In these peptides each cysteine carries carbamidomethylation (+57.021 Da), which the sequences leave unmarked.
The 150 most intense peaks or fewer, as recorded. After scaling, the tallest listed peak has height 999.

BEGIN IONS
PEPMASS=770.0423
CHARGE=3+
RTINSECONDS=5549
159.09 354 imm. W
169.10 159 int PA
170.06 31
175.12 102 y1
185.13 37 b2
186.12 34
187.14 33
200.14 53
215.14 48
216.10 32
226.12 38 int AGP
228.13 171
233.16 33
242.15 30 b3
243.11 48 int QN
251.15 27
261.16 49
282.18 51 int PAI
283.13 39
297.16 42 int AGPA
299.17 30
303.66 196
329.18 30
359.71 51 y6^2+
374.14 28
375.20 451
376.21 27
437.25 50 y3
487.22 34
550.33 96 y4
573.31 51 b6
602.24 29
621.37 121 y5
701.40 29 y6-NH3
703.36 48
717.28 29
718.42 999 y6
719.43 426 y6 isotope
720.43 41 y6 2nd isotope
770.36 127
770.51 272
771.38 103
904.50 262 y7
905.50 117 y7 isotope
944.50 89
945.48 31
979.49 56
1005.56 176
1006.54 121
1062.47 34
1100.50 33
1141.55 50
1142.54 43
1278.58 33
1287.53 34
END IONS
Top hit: LAGPAYDNMQNQTWPAIVYR (99%)
Mods: none
Precursor mass error: -2.4 ppm
Cleavages seen: 9 of 19
Source protein: S1 RNA-binding domain-containing protein (IGS65_000640, A0AAX1K3U7)
Position in protein: 142-161
Taxon: Streptococcus mutans

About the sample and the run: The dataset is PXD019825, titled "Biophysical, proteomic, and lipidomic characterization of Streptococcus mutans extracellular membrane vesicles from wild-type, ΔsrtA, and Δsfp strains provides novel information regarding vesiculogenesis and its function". Sample: Streptococcus mutans serotype C. The sample: material: cytoplasmic membrane; medium: Terleckyj defined medium; genotype: wild type. The peptides result from digestion with trypsin. Instrument | Q Exactive HF.